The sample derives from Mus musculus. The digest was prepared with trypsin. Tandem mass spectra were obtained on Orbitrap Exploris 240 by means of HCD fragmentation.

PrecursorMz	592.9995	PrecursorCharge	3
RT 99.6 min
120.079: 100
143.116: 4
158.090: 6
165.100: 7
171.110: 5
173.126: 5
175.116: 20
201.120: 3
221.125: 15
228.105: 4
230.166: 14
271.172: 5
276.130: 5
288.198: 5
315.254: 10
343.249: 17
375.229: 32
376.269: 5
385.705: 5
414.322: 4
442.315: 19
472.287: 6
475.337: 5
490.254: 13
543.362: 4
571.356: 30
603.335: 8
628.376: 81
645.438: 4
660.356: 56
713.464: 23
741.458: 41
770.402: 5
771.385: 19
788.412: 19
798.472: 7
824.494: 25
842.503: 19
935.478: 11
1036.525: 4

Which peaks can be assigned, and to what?
120.079 Imm-F
628.376 b4
660.356 y6
741.458 b5
375.229 y3
571.356 b3
824.494 b6-H2O
713.464 a5
175.116 y1
442.315 b2
842.503 b6
771.385 y7-NH3
788.412 y7
343.249 b1
230.166 whole tag
490.254 y4
935.478 y8
315.254 a1
603.335 y5
158.090 y1-NH3
271.172 y2-NH3
276.130 int(FQ)
173.126 int(SL-CO)
171.110 int(GL)
385.705 y7-H2O++
770.402 y7-H2O
288.198 y2
543.362 a3
1036.525 y9
414.322 a2
143.116 int(GL-CO)
201.120 int(SL)

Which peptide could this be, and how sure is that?
[+229.1629]-IVEGLTFQGLDSLR, 99%